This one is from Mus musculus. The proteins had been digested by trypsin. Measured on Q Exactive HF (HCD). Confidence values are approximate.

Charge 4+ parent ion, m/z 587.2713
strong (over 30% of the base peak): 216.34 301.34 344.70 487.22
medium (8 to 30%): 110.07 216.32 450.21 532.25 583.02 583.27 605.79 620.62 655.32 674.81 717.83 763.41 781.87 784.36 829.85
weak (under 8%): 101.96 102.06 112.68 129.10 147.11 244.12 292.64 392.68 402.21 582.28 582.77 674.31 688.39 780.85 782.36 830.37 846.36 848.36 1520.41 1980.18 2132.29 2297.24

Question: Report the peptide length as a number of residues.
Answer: Its length is 21 residues.

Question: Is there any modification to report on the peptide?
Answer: No reportable modification.

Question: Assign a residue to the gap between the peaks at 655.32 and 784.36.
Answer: Observed 129.04, residue mass 129.04, matched to glutamate (E).

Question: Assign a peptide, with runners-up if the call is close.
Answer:
* RGSGEPAEQSHFMEDGTARQR (confidence 99%)

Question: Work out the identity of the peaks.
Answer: 102.06 = immonium E | 110.07 = immonium H | 244.12 = b5(2+) | 344.70 = y6(2+) | 392.68 = b8(2+) | 402.21 = y7(2+) | 487.22 = b5 | 532.25 = y9(2+) | 582.77 = p-H2O(4+) | 583.02 = p-NH3(4+) | 583.27 = p-NH3(4+) isotope | 605.79 = y10(2+) | 620.62 = y16(3+) | 655.32 = b7 | 674.31 = y11(2+) | 688.39 = y6 | 717.83 = y12(2+) | 781.87 = y13(2+) | 784.36 = b8 | 829.85 = b15(2+)

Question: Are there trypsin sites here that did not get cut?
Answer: 2 missed: after R1 and R19.